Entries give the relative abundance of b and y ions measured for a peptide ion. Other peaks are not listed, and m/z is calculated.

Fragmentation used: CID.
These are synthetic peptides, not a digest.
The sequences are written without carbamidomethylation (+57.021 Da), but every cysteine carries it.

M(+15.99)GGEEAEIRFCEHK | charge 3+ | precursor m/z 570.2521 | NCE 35
#1 <peak mz="205.064" i="126"/> "b2+"
#2 <peak mz="207.111" i="9"/> "y3++"
#3 <peak mz="262.086" i="53"/> "b3+"
#4 <peak mz="284.172" i="114"/> "y2+"
#5 <peak mz="287.126" i="6"/> "y4++"
#6 <peak mz="391.128" i="84"/> "b4+"
#7 <peak mz="413.214" i="41"/> "y3+"
#8 <peak mz="438.711" i="86"/> "y6++"
#9 <peak mz="495.221" i="779"/> "b9++"
#10 <peak mz="495.253" i="779"/> "y7++"
#11 <peak mz="520.171" i="90"/> "b5+"
#12 <peak mz="559.774" i="152"/> "y8++"
#13 <peak mz="573.245" i="15"/> "y4+"
#14 <peak mz="591.208" i="20"/> "b6+"
#15 <peak mz="595.293" i="658"/> "y9++"
#16 <peak mz="659.814" i="724"/> "y10++"
#17 <peak mz="713.292" i="138"/> "b12++"
#18 <peak mz="720.250" i="111"/> "b7+"
#19 <peak mz="720.313" i="111"/> "y5+"
#20 <peak mz="724.335" i="454"/> "y11++"
#21 <peak mz="752.846" i="955"/> "y12++"
#22 <peak mz="781.357" i="1000"/> "y13++"
#23 <peak mz="781.822" i="1000"/> "b13++"
#24 <peak mz="833.335" i="41"/> "b8+"
#25 <peak mz="876.414" i="6"/> "y6+"
#26 <peak mz="989.436" i="21"/> "b9+"
#27 <peak mz="989.499" i="21"/> "y7+"
#28 <peak mz="1118.541" i="5"/> "y8+"
#29 <peak mz="1136.504" i="9"/> "b10+"
#30 <peak mz="1425.577" i="3"/> "b12+"

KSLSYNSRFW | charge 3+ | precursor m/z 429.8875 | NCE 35
#1 <peak mz="165.113" i="2"/> "b3++"
#2 <peak mz="205.097" i="365"/> "y1+"
#3 <peak mz="208.629" i="42"/> "b4++"
#4 <peak mz="216.134" i="27"/> "b2+"
#5 <peak mz="290.160" i="71"/> "b5++"
#6 <peak mz="298.153" i="90"/> "y4++"
#7 <peak mz="329.218" i="140"/> "b3+"
#8 <peak mz="347.182" i="399"/> "b6++"
#9 <peak mz="352.166" i="203"/> "y2+"
#10 <peak mz="355.174" i="532"/> "y5++"
#11 <peak mz="390.698" i="106"/> "b7++"
#12 <peak mz="416.250" i="363"/> "b4+"
#13 <peak mz="436.706" i="28"/> "y6++"
#14 <peak mz="468.749" i="208"/> "b8++"
#15 <peak mz="480.222" i="77"/> "y7++"
#16 <peak mz="508.267" i="217"/> "y3+"
#17 <peak mz="536.764" i="55"/> "y8++"
#18 <peak mz="542.283" i="1000"/> "b9++"
#19 <peak mz="579.314" i="863"/> "b5+"
#20 <peak mz="580.280" i="302"/> "y9++"
#21 <peak mz="595.299" i="469"/> "y4+"
#22 <peak mz="693.357" i="164"/> "b6+"
#23 <peak mz="709.342" i="183"/> "y5+"
#24 <peak mz="780.389" i="1"/> "b7+"
#25 <peak mz="872.405" i="1"/> "y6+"
#26 <peak mz="936.490" i="1"/> "b8+"
#27 <peak mz="959.437" i="1"/> "y7+"
#28 <peak mz="1083.558" i="1"/> "b9+"

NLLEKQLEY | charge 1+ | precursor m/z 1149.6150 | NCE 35
#1 <peak mz="341.218" i="51"/> "b3+"
#2 <peak mz="424.208" i="9"/> "y3+"
#3 <peak mz="470.261" i="160"/> "b4+"
#4 <peak mz="552.266" i="17"/> "y4+"
#5 <peak mz="598.356" i="94"/> "b5+"
#6 <peak mz="680.361" i="197"/> "y5+"
#7 <peak mz="726.414" i="473"/> "b6+"
#8 <peak mz="809.404" i="122"/> "y6+"
#9 <peak mz="839.499" i="544"/> "b7+"
#10 <peak mz="922.488" i="127"/> "y7+"
#11 <peak mz="968.541" i="1000"/> "b8+"
#12 <peak mz="1035.572" i="28"/> "y8+"

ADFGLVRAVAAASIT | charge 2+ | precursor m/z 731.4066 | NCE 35
#1 <peak mz="233.150" i="35"/> "y2+"
#2 <peak mz="320.182" i="163"/> "y3+"
#3 <peak mz="334.140" i="2"/> "b3+"
#4 <peak mz="391.161" i="119"/> "b4+"
#5 <peak mz="391.219" i="119"/> "y4+"
#6 <peak mz="430.253" i="2"/> "y9++"
#7 <peak mz="462.256" i="109"/> "y5+"
#8 <peak mz="465.264" i="7"/> "b9++"
#9 <peak mz="479.788" i="4"/> "y10++"
#10 <peak mz="500.782" i="27"/> "b10++"
#11 <peak mz="504.245" i="26"/> "b5+"
#12 <peak mz="533.293" i="171"/> "y6+"
#13 <peak mz="536.301" i="196"/> "b11++"
#14 <peak mz="536.330" i="196"/> "y11++"
#15 <peak mz="571.819" i="374"/> "b12++"
#16 <peak mz="603.314" i="26"/> "b6+"
#17 <peak mz="615.336" i="572"/> "b13++"
#18 <peak mz="632.361" i="16"/> "y7+"
#19 <peak mz="638.375" i="29"/> "y13++"
#20 <peak mz="671.878" i="398"/> "b14++"
#21 <peak mz="703.398" i="20"/> "y8+"
#22 <peak mz="759.415" i="57"/> "b7+"
#23 <peak mz="830.452" i="41"/> "b8+"
#24 <peak mz="859.500" i="57"/> "y9+"
#25 <peak mz="929.520" i="524"/> "b9+"
#26 <peak mz="958.568" i="37"/> "y10+"
#27 <peak mz="1000.557" i="437"/> "b10+"
#28 <peak mz="1071.595" i="477"/> "b11+"
#29 <peak mz="1071.652" i="477"/> "y11+"
#30 <peak mz="1128.674" i="13"/> "y12+"
#31 <peak mz="1142.632" i="1000"/> "b12+"
#32 <peak mz="1229.664" i="154"/> "b13+"
#33 <peak mz="1275.742" i="1"/> "y13+"
#34 <peak mz="1342.748" i="2"/> "b14+"

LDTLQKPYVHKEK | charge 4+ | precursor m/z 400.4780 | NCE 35
#1 <peak mz="135.422" i="1"/> "y3+++"
#2 <peak mz="147.113" i="22"/> "y1+"
#3 <peak mz="181.108" i="1"/> "y4+++"
#4 <peak mz="214.131" i="3"/> "y5+++"
#5 <peak mz="229.118" i="88"/> "b2+"
#6 <peak mz="268.485" i="3"/> "y6+++"
#7 <peak mz="271.158" i="14"/> "y4++"
#8 <peak mz="276.155" i="9"/> "y2+"
#9 <peak mz="300.836" i="16"/> "y7+++"
#10 <peak mz="320.692" i="7"/> "y5++"
#11 <peak mz="330.166" i="15"/> "b3+"
#12 <peak mz="343.534" i="20"/> "y8+++"
#13 <peak mz="350.205" i="8"/> "b6++"
#14 <peak mz="386.221" i="38"/> "y9+++"
#15 <peak mz="404.250" i="8"/> "y3+"
#16 <peak mz="423.915" i="49"/> "y10+++"
#17 <peak mz="441.919" i="19"/> "b11+++"
#18 <peak mz="443.250" i="11"/> "b4+"
#19 <peak mz="450.751" i="92"/> "y7++"
#20 <peak mz="457.598" i="713"/> "y11+++"
#21 <peak mz="480.263" i="50"/> "b8++"
#22 <peak mz="484.933" i="39"/> "b12+++"
#23 <peak mz="495.940" i="1000"/> "y12+++"
#24 <peak mz="514.798" i="55"/> "y8++"
#25 <peak mz="529.798" i="7"/> "b9++"
#26 <peak mz="541.309" i="22"/> "y4+"
#27 <peak mz="571.309" i="42"/> "b5+"
#28 <peak mz="578.827" i="59"/> "y9++"
#29 <peak mz="598.327" i="4"/> "b10++"
#30 <peak mz="635.369" i="65"/> "y10++"
#31 <peak mz="640.378" i="8"/> "y5+"
#32 <peak mz="662.375" i="2"/> "b11++"
#33 <peak mz="699.404" i="2"/> "b6+"
#34 <peak mz="743.407" i="1"/> "y12++"
#35 <peak mz="796.456" i="1"/> "b7+"
#36 <peak mz="803.441" i="1"/> "y6+"
#37 <peak mz="900.494" i="4"/> "y7+"
#38 <peak mz="959.520" i="1"/> "b8+"
#39 <peak mz="1028.589" i="1"/> "y8+"

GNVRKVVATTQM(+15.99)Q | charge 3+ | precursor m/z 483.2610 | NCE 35
#1 <peak mz="147.076" i="88"/> "y1+"
#2 <peak mz="172.072" i="3"/> "b2+"
#3 <peak mz="271.140" i="6"/> "b3+"
#4 <peak mz="278.172" i="4"/> "b5++"
#5 <peak mz="294.112" i="179"/> "y2+"
#6 <peak mz="327.706" i="6"/> "b6++"
#7 <peak mz="377.240" i="43"/> "b7++"
#8 <peak mz="412.759" i="65"/> "b8++"
#9 <peak mz="422.170" i="25"/> "y3+"
#10 <peak mz="427.241" i="7"/> "b4+"
#11 <peak mz="463.283" i="78"/> "b9++"
#12 <peak mz="511.271" i="2"/> "y9++"
#13 <peak mz="513.806" i="53"/> "b10++"
#14 <peak mz="523.218" i="22"/> "y4+"
#15 <peak mz="555.336" i="14"/> "b5+"
#16 <peak mz="577.836" i="465"/> "b11++"
#17 <peak mz="589.322" i="1"/> "y10++"
#18 <peak mz="624.266" i="24"/> "y5+"
#19 <peak mz="651.353" i="1000"/> "b12++"
#20 <peak mz="654.405" i="3"/> "b6+"
#21 <peak mz="695.303" i="12"/> "y6+"
#22 <peak mz="753.473" i="5"/> "b7+"
#23 <peak mz="794.371" i="2"/> "y7+"
#24 <peak mz="824.510" i="2"/> "b8+"
#25 <peak mz="893.440" i="1"/> "y8+"
#26 <peak mz="925.558" i="2"/> "b9+"
#27 <peak mz="1154.664" i="1"/> "b11+"

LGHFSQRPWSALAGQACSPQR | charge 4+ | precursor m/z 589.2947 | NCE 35
#1 <peak mz="171.113" i="1"/> "b2+"
#2 <peak mz="175.119" i="12"/> "y1+"
#3 <peak mz="200.619" i="27"/> "y3++"
#4 <peak mz="228.124" i="9"/> "b4++"
#5 <peak mz="244.135" i="24"/> "y4++"
#6 <peak mz="276.149" i="8"/> "b7+++"
#7 <peak mz="303.178" i="14"/> "y2+"
#8 <peak mz="308.172" i="8"/> "b3+"
#9 <peak mz="324.150" i="42"/> "y5++"
#10 <peak mz="335.669" i="6"/> "b6++"
#11 <peak mz="359.669" i="61"/> "y6++"
#12 <peak mz="400.230" i="118"/> "y3+"
#13 <peak mz="423.216" i="16"/> "b11+++"
#14 <peak mz="452.209" i="45"/> "y8++"
#15 <peak mz="455.240" i="24"/> "b4+"
#16 <peak mz="460.911" i="32"/> "b12+++"
#17 <peak mz="462.246" i="17"/> "b8++"
#18 <peak mz="484.590" i="58"/> "b13+++"
#19 <peak mz="487.262" i="184"/> "y4+"
#20 <peak mz="503.597" i="136"/> "b14+++"
#21 <peak mz="542.272" i="90"/> "b5+"
#22 <peak mz="544.269" i="78"/> "y10++"
#23 <peak mz="546.283" i="278"/> "b15+++"
#24 <peak mz="555.286" i="89"/> "b9++"
#25 <peak mz="562.283" i="657"/> "y15+++"
#26 <peak mz="569.962" i="1000"/> "b16+++"
#27 <peak mz="579.788" i="476"/> "y11++"
#28 <peak mz="604.969" i="33"/> "y16+++"
#29 <peak mz="623.304" i="166"/> "y12++"
#30 <peak mz="623.306" i="166"/> "b17+++"
#31 <peak mz="634.320" i="120"/> "b11++"
#32 <peak mz="647.293" i="352"/> "y5+"
#33 <peak mz="652.316" i="94"/> "b18+++"
#34 <peak mz="670.331" i="32"/> "b6+"
#35 <peak mz="684.667" i="31"/> "b19+++"
#36 <peak mz="690.862" i="179"/> "b12++"
#37 <peak mz="716.344" i="21"/> "y13++"
#38 <peak mz="718.330" i="214"/> "y6+"
#39 <peak mz="726.381" i="366"/> "b13++"
#40 <peak mz="727.353" i="160"/> "b20+++"
#41 <peak mz="728.689" i="84"/> "y19+++"
#42 <peak mz="747.696" i="94"/> "y20+++"
#43 <peak mz="754.891" i="167"/> "b14++"
#44 <peak mz="764.870" i="11"/> "y14++"
#45 <peak mz="818.921" i="407"/> "b15++"
#46 <peak mz="826.432" i="30"/> "b7+"
#47 <peak mz="846.389" i="34"/> "y7+"
#48 <peak mz="854.439" i="164"/> "b16++"
#49 <peak mz="903.410" i="20"/> "y8+"
#50 <peak mz="906.950" i="7"/> "y16++"
#51 <peak mz="923.485" i="8"/> "b8+"
#52 <peak mz="934.455" i="44"/> "b17++"
#53 <peak mz="950.466" i="6"/> "y17++"
#54 <peak mz="974.447" i="2"/> "y9+"
#55 <peak mz="977.971" i="29"/> "b18++"
#56 <peak mz="1024.000" i="7"/> "y18++"
#57 <peak mz="1090.526" i="2"/> "b20++"
#58 <peak mz="1092.529" i="3"/> "y19++"
#59 <peak mz="1158.568" i="2"/> "y11+"
#60 <peak mz="1245.600" i="1"/> "y12+"

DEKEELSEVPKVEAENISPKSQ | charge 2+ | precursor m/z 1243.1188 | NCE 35
#1 <peak mz="362.203" i="34"/> "y3+"
#2 <peak mz="373.172" i="11"/> "b3+"
#3 <peak mz="459.256" i="387"/> "y4+"
#4 <peak mz="502.214" i="49"/> "b4+"
#5 <peak mz="546.288" i="292"/> "y5+"
#6 <peak mz="601.307" i="17"/> "y11++"
#7 <peak mz="631.257" i="78"/> "b5+"
#8 <peak mz="659.372" i="44"/> "y6+"
#9 <peak mz="665.354" i="12"/> "y12++"
#10 <peak mz="692.354" i="9"/> "b12++"
#11 <peak mz="713.880" i="9"/> "y13++"
#12 <peak mz="744.341" i="129"/> "b6+"
#13 <peak mz="763.415" i="13"/> "y14++"
#14 <peak mz="773.415" i="195"/> "y7+"
#15 <peak mz="792.394" i="6"/> "b14++"
#16 <peak mz="831.373" i="68"/> "b7+"
#17 <peak mz="856.915" i="13"/> "b15++"
#18 <peak mz="871.452" i="18"/> "y16++"
#19 <peak mz="902.458" i="100"/> "y8+"
#20 <peak mz="960.416" i="168"/> "b8+"
#21 <peak mz="970.478" i="59"/> "b17++"
#22 <peak mz="973.495" i="276"/> "y9+"
#23 <peak mz="992.515" i="90"/> "y18++"
#24 <peak mz="1013.994" i="70"/> "b18++"
#25 <peak mz="1057.037" i="186"/> "y19++"
#26 <peak mz="1059.484" i="771"/> "b9+"
#27 <peak mz="1062.521" i="32"/> "b19++"
#28 <peak mz="1102.537" i="315"/> "y10+"
#29 <peak mz="1121.084" i="360"/> "y20++"
#30 <peak mz="1126.568" i="339"/> "b20++"
#31 <peak mz="1156.537" i="51"/> "b10+"
#32 <peak mz="1170.084" i="303"/> "b21++"
#33 <peak mz="1185.605" i="1000"/> "y21++"
#34 <peak mz="1201.606" i="216"/> "y11+"

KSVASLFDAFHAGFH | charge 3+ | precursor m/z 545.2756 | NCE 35
#1 <peak mz="152.076" i="1"/> "y2++"
#2 <peak mz="156.077" i="47"/> "y1+"
#3 <peak mz="216.106" i="25"/> "y4++"
#4 <peak mz="216.134" i="25"/> "b2+"
#5 <peak mz="237.140" i="1"/> "b5++"
#6 <peak mz="284.635" i="268"/> "y5++"
#7 <peak mz="303.145" i="28"/> "y2+"
#8 <peak mz="315.203" i="20"/> "b3+"
#9 <peak mz="358.169" i="133"/> "y6++"
#10 <peak mz="360.167" i="131"/> "y3+"
#11 <peak mz="367.216" i="5"/> "b7++"
#12 <peak mz="386.240" i="44"/> "b4+"
#13 <peak mz="393.688" i="458"/> "y7++"
#14 <peak mz="424.729" i="26"/> "b8++"
#15 <peak mz="431.204" i="347"/> "y4+"
#16 <peak mz="451.201" i="107"/> "y8++"
#17 <peak mz="460.248" i="33"/> "b9++"
#18 <peak mz="473.272" i="24"/> "b5+"
#19 <peak mz="524.735" i="207"/> "y9++"
#20 <peak mz="533.782" i="281"/> "b10++"
#21 <peak mz="568.263" i="426"/> "y5+"
#22 <peak mz="581.277" i="106"/> "y10++"
#23 <peak mz="586.356" i="110"/> "b6+"
#24 <peak mz="602.311" i="214"/> "b11++"
#25 <peak mz="624.793" i="376"/> "y11++"
#26 <peak mz="637.830" i="83"/> "b12++"
#27 <peak mz="660.312" i="572"/> "y12++"
#28 <peak mz="666.341" i="130"/> "b13++"
#29 <peak mz="709.846" i="294"/> "y13++"
#30 <peak mz="715.331" i="228"/> "y6+"
#31 <peak mz="733.424" i="38"/> "b7+"
#32 <peak mz="739.875" i="401"/> "b14++"
#33 <peak mz="753.362" i="1000"/> "y14++"
#34 <peak mz="786.368" i="139"/> "y7+"
#35 <peak mz="848.451" i="263"/> "b8+"
#36 <peak mz="901.395" i="217"/> "y8+"
#37 <peak mz="919.488" i="117"/> "b9+"
#38 <peak mz="1048.464" i="208"/> "y9+"
#39 <peak mz="1066.557" i="108"/> "b10+"
#40 <peak mz="1161.548" i="24"/> "y10+"
#41 <peak mz="1203.616" i="11"/> "b11+"
#42 <peak mz="1248.580" i="28"/> "y11+"
#43 <peak mz="1274.653" i="1"/> "b12+"
#44 <peak mz="1319.617" i="14"/> "y12+"

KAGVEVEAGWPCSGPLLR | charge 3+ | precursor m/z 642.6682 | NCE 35
#1 <peak mz="200.139" i="1"/> "b2+"
#2 <peak mz="201.147" i="3"/> "y3++"
#3 <peak mz="243.140" i="5"/> "b5++"
#4 <peak mz="249.674" i="3"/> "y4++"
#5 <peak mz="257.161" i="1"/> "b3+"
#6 <peak mz="278.184" i="1"/> "y5++"
#7 <peak mz="288.203" i="9"/> "y2+"
#8 <peak mz="321.700" i="1"/> "y6++"
#9 <peak mz="356.229" i="26"/> "b4+"
#10 <peak mz="357.195" i="11"/> "b7++"
#11 <peak mz="401.287" i="4"/> "y3+"
#12 <peak mz="401.716" i="4"/> "y7++"
#13 <peak mz="421.224" i="3"/> "b9++"
#14 <peak mz="450.242" i="1000"/> "y8++"
#15 <peak mz="485.272" i="14"/> "b5+"
#16 <peak mz="498.340" i="34"/> "y4+"
#17 <peak mz="514.264" i="211"/> "b10++"
#18 <peak mz="543.282" i="49"/> "y9++"
#19 <peak mz="555.361" i="45"/> "y5+"
#20 <peak mz="562.790" i="40"/> "b11++"
#21 <peak mz="571.792" i="15"/> "y10++"
#22 <peak mz="584.340" i="22"/> "b6+"
#23 <peak mz="607.311" i="19"/> "y11++"
#24 <peak mz="671.832" i="16"/> "y12++"
#25 <peak mz="686.322" i="30"/> "b13++"
#26 <peak mz="713.383" i="14"/> "b7+"
#27 <peak mz="714.832" i="23"/> "b14++"
#28 <peak mz="721.366" i="6"/> "y13++"
#29 <peak mz="763.359" i="4"/> "b15++"
#30 <peak mz="784.420" i="23"/> "b8+"
#31 <peak mz="802.424" i="35"/> "y7+"
#32 <peak mz="819.901" i="14"/> "b16++"
#33 <peak mz="835.422" i="19"/> "y15++"
#34 <peak mz="841.441" i="59"/> "b9+"
#35 <peak mz="863.933" i="5"/> "y16++"
#36 <peak mz="876.443" i="23"/> "b17++"
#37 <peak mz="899.451" i="371"/> "y17++"
#38 <peak mz="899.477" i="371"/> "y8+"
#39 <peak mz="1027.521" i="356"/> "b10+"
#40 <peak mz="1085.556" i="3"/> "y9+"
#41 <peak mz="1213.615" i="1"/> "y11+"
#42 <peak mz="1284.604" i="1"/> "b12+"
#43 <peak mz="1428.658" i="1"/> "b14+"

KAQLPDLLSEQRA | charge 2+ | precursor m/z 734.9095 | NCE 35
#1 <peak mz="246.156" i="5"/> "y2+"
#2 <peak mz="328.198" i="17"/> "b3+"
#3 <peak mz="374.215" i="105"/> "y3+"
#4 <peak mz="440.269" i="3"/> "b8++"
#5 <peak mz="441.282" i="167"/> "b4+"
#6 <peak mz="483.785" i="1"/> "b9++"
#7 <peak mz="503.257" i="19"/> "y4+"
#8 <peak mz="514.772" i="29"/> "y9++"
#9 <peak mz="538.335" i="7"/> "b5+"
#10 <peak mz="548.306" i="3"/> "b10++"
#11 <peak mz="571.314" i="33"/> "y10++"
#12 <peak mz="590.289" i="107"/> "y5+"
#13 <peak mz="612.335" i="7"/> "b11++"
#14 <peak mz="635.344" i="14"/> "y11++"
#15 <peak mz="653.362" i="121"/> "b6+"
#16 <peak mz="670.862" i="22"/> "y12++"
#17 <peak mz="690.386" i="81"/> "b12++"
#18 <peak mz="703.373" i="69"/> "y6+"
#19 <peak mz="766.446" i="22"/> "b7+"
#20 <peak mz="816.457" i="241"/> "y7+"
#21 <peak mz="879.530" i="47"/> "b8+"
#22 <peak mz="931.484" i="30"/> "y8+"
#23 <peak mz="966.562" i="15"/> "b9+"
#24 <peak mz="1028.537" i="1000"/> "y9+"
#25 <peak mz="1095.604" i="94"/> "b10+"
#26 <peak mz="1141.621" i="146"/> "y10+"
#27 <peak mz="1223.663" i="10"/> "b11+"
#28 <peak mz="1269.680" i="54"/> "y11+"
#29 <peak mz="1340.717" i="100"/> "y12+"

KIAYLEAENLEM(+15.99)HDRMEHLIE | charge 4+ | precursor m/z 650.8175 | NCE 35
#1 <peak mz="242.186" i="18"/> "b2+"
#2 <peak mz="256.147" i="2"/> "y4++"
#3 <peak mz="261.145" i="93"/> "y2+"
#4 <peak mz="295.189" i="15"/> "b5++"
#5 <peak mz="309.829" i="5"/> "y7+++"
#6 <peak mz="313.223" i="17"/> "b3+"
#7 <peak mz="348.171" i="22"/> "y8+++"
#8 <peak mz="359.710" i="13"/> "b6++"
#9 <peak mz="374.229" i="16"/> "y3+"
#10 <peak mz="393.857" i="10"/> "y9+++"
#11 <peak mz="395.229" i="11"/> "b7++"
#12 <peak mz="442.869" i="16"/> "y10+++"
#13 <peak mz="464.239" i="27"/> "y7++"
#14 <peak mz="476.287" i="60"/> "b4+"
#15 <peak mz="485.883" i="25"/> "y11+++"
#16 <peak mz="511.287" i="27"/> "y4+"
#17 <peak mz="516.772" i="23"/> "b9++"
#18 <peak mz="520.257" i="25"/> "b13+++"
#19 <peak mz="521.753" i="33"/> "y8++"
#20 <peak mz="523.578" i="23"/> "y12+++"
#21 <peak mz="558.599" i="26"/> "b14+++"
#22 <peak mz="561.592" i="137"/> "y13+++"
#23 <peak mz="573.314" i="57"/> "b10++"
#24 <peak mz="589.371" i="129"/> "b5+"
#25 <peak mz="590.282" i="87"/> "y9++"
#26 <peak mz="610.633" i="50"/> "b15+++"
#27 <peak mz="628.286" i="146"/> "y15+++"
#28 <peak mz="637.835" i="303"/> "b11++"
#29 <peak mz="640.330" i="22"/> "y5+"
#30 <peak mz="663.800" i="51"/> "y10++"
#31 <peak mz="671.300" i="44"/> "y16+++"
#32 <peak mz="697.328" i="53"/> "b17+++"
#33 <peak mz="708.994" i="46"/> "y17+++"
#34 <peak mz="711.353" i="70"/> "b12++"
#35 <peak mz="718.413" i="182"/> "b6+"
#36 <peak mz="728.321" i="372"/> "y11++"
#37 <peak mz="763.349" i="54"/> "y18+++"
#38 <peak mz="771.371" i="187"/> "y6+"
#39 <peak mz="779.882" i="45"/> "b13++"
#40 <peak mz="780.709" i="1000"/> "b19+++"
#41 <peak mz="784.863" i="190"/> "y12++"
#42 <peak mz="787.028" i="303"/> "y19+++"
#43 <peak mz="789.451" i="127"/> "b7+"
#44 <peak mz="818.403" i="816"/> "b20+++"
#45 <peak mz="824.723" i="633"/> "y20+++"
#46 <peak mz="837.396" i="62"/> "b14++"
#47 <peak mz="841.885" i="328"/> "y13++"
#48 <peak mz="906.406" i="135"/> "y14++"
#49 <peak mz="915.446" i="13"/> "b15++"
#50 <peak mz="918.493" i="90"/> "b8+"
#51 <peak mz="927.472" i="31"/> "y7+"
#52 <peak mz="941.925" i="158"/> "y15++"
#53 <peak mz="1006.446" i="65"/> "y16++"
#54 <peak mz="1032.536" i="49"/> "b9+"
#55 <peak mz="1042.499" i="7"/> "y8+"
#56 <peak mz="1045.488" i="51"/> "b17++"
#57 <peak mz="1062.988" i="44"/> "y17++"
#58 <peak mz="1114.017" i="77"/> "b18++"
#59 <peak mz="1144.520" i="26"/> "y18++"
#60 <peak mz="1145.620" i="11"/> "b10+"
#61 <peak mz="1170.559" i="7"/> "b19++"
#62 <peak mz="1179.557" i="1"/> "y9+"
#63 <peak mz="1180.038" i="10"/> "y19++"
#64 <peak mz="1227.101" i="1"/> "b20++"
#65 <peak mz="1274.663" i="3"/> "b11+"
#66 <peak mz="1326.593" i="1"/> "y10+"
#67 <peak mz="1421.698" i="1"/> "b12+"
#68 <peak mz="1673.784" i="1"/> "b14+"

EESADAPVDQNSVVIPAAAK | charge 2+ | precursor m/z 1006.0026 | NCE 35
#1 <peak mz="289.187" i="14"/> "y3+"
#2 <peak mz="346.124" i="9"/> "b3+"
#3 <peak mz="360.224" i="12"/> "y4+"
#4 <peak mz="417.162" i="10"/> "b4+"
#5 <peak mz="457.277" i="887"/> "y5+"
#6 <peak mz="485.290" i="4"/> "y10++"
#7 <peak mz="532.189" i="34"/> "b5+"
#8 <peak mz="549.319" i="14"/> "y11++"
#9 <peak mz="570.361" i="335"/> "y6+"
#10 <peak mz="603.226" i="134"/> "b6+"
#11 <peak mz="606.833" i="8"/> "y12++"
#12 <peak mz="656.367" i="15"/> "y13++"
#13 <peak mz="669.429" i="232"/> "y7+"
#14 <peak mz="700.278" i="5"/> "b7+"
#15 <peak mz="704.893" i="274"/> "y14++"
#16 <peak mz="740.412" i="112"/> "y15++"
#17 <peak mz="768.498" i="93"/> "y8+"
#18 <peak mz="799.347" i="50"/> "b8+"
#19 <peak mz="833.444" i="51"/> "y17++"
#20 <peak mz="855.530" i="90"/> "y9+"
#21 <peak mz="876.960" i="62"/> "y18++"
#22 <peak mz="914.374" i="76"/> "b9+"
#23 <peak mz="941.481" i="13"/> "y19++"
#24 <peak mz="969.573" i="146"/> "y10+"
#25 <peak mz="1042.432" i="46"/> "b10+"
#26 <peak mz="1097.631" i="93"/> "y11+"
#27 <peak mz="1156.475" i="43"/> "b11+"
#28 <peak mz="1212.658" i="245"/> "y12+"
#29 <peak mz="1243.507" i="29"/> "b12+"
#30 <peak mz="1311.727" i="32"/> "y13+"
#31 <peak mz="1342.576" i="131"/> "b13+"
#32 <peak mz="1408.779" i="1000"/> "y14+"
#33 <peak mz="1441.644" i="143"/> "b14+"
#34 <peak mz="1479.817" i="110"/> "y15+"
#35 <peak mz="1554.728" i="708"/> "b15+"
#36 <peak mz="1594.844" i="58"/> "y16+"
#37 <peak mz="1722.818" i="48"/> "b17+"
#38 <peak mz="1793.855" i="20"/> "b18+"
#39 <peak mz="1864.892" i="23"/> "b19+"